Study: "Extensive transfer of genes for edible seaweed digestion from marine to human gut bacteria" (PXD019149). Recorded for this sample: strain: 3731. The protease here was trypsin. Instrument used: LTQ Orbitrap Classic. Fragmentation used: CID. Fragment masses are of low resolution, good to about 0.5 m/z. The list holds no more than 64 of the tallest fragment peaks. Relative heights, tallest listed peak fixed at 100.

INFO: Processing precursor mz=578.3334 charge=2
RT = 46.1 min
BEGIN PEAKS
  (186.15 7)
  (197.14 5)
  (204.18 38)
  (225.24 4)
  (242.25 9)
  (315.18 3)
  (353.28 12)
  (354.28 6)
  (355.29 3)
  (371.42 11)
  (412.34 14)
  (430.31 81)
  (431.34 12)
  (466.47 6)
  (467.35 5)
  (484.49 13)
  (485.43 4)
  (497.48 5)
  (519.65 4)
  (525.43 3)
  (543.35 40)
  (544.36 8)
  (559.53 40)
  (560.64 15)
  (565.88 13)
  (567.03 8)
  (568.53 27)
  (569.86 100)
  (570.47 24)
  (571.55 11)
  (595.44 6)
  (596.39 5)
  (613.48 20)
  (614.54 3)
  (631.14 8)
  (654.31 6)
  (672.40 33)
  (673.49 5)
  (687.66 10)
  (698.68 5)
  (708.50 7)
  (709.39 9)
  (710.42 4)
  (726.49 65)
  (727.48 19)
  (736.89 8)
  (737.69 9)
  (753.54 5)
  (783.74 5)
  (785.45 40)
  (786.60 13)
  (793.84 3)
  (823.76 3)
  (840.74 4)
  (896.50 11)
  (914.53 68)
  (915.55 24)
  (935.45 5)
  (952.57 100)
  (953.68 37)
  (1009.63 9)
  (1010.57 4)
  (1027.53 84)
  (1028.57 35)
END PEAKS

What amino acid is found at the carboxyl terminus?
K (lysine).

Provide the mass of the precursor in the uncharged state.
Computed: 1154.652 Da. Method: (m/z − 1.00728) × 2.

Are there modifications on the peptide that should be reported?
No modification to report.

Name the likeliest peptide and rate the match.
KLEIEIPEGK
Reliability: 99%

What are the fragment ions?
mz,ion
186.15,y2-H2O+
204.18,y2+
225.24,b2-NH3+
242.25,b2+
315.18,y3-H2O+
353.28,b3-H2O+
371.42,b3+
412.34,b7++ or y4-H2O+
430.31,y4+
431.34,y4+ 13C
466.47,b4-H2O+
484.49,b4+
485.43,b4+ 13C
525.43,y5-H2O+
543.35,y5+
544.36,y5+ 13C
595.44,b5-H2O+
613.48,b5+
614.54,b5+ 13C
654.31,y6-H2O+
672.40,y6+
673.49,y6+ 13C
708.50,b6-H2O+
709.39,b6-NH3+
710.42,b6-NH3+ 13C
726.49,b6+
727.48,b6+ 13C
785.45,y7+
786.60,y7+ 13C
896.50,y8-H2O+
914.53,y8+
915.55,y8+ 13C
935.45,b8-NH3+
952.57,b8+
953.68,b8+ 13C
1009.63,b9+
1027.53,y9+
1028.57,y9+ 13C

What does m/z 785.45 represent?
mz=785.45; ion=y7+; description=the last 7 residues (IEIPEGK), charge 1+

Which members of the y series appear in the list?
y2, y4, y5, y6, y7, y8 and y9.

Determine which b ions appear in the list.
b2, b3, b4, b5, b6, b8 and b9.